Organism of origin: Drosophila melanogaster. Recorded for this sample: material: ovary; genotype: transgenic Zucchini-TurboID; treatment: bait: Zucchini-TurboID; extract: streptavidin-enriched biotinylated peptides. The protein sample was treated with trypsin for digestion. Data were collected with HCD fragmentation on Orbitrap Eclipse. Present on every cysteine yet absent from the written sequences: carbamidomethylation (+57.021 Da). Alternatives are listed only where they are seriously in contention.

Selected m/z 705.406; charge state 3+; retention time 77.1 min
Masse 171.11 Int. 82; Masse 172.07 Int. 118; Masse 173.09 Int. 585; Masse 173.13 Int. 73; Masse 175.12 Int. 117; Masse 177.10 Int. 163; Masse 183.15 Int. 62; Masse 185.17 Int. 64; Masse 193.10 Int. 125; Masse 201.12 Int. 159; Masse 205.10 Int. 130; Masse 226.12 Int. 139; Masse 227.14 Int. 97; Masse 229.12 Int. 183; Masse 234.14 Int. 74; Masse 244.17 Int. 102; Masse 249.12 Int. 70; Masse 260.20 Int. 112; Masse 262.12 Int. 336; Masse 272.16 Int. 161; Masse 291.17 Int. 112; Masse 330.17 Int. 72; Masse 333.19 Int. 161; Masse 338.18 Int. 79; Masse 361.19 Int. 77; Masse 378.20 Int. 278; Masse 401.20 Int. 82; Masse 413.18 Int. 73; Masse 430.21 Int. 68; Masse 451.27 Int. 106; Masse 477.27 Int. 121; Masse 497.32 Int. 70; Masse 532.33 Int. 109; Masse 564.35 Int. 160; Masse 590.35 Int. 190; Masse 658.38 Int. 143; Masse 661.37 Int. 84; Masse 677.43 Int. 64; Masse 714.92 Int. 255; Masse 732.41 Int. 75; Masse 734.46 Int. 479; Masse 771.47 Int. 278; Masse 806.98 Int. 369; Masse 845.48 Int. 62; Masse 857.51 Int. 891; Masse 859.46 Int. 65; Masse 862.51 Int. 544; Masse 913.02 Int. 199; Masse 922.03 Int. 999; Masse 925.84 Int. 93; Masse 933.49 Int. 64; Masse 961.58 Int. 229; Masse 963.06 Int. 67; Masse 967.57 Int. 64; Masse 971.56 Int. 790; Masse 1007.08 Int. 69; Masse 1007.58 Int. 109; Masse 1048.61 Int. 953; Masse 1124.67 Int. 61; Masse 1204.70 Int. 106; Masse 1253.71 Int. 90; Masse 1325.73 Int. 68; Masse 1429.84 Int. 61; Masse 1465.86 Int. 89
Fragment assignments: {"int. AV": 171.11, "b2": 173.09, "int. VE-CO": 201.12, "int. VE": 229.12, "y2": 234.14, "a3": 244.17, "b3": 272.16, "y3": 291.17, "int. VET": 330.17, "y4": 378.20, "b4": 401.20, "y5": 477.27, "y6": 590.35, "y12++": 658.38, "y13++": 714.92, "y14++": 771.47, "y15++": 806.98, "y16++": 857.51, "y17-H2O++": 913.02, "y17++": 922.03, "y9": 933.49, "y18++": 971.56, "y19++": 1007.08, "y19++ iso1": 1007.58}
Proposed peptide: TAVETAILLLRIDDIVSGSK
Match probability: 0.99
Competing matches: none
Modified residues: none
Observed mass: 2113.196 Da
Probably co-isolated: GFGVSVQGIIIYR/2 at m/z 704.90, with y1 175.12, b2 205.10, b3 262.12, y2 338.18, b4 361.19, y3 451.27, y4 564.35, y5 677.43, y6 734.46, y7 862.51, y8 961.58, y9 1048.61, y11 1204.70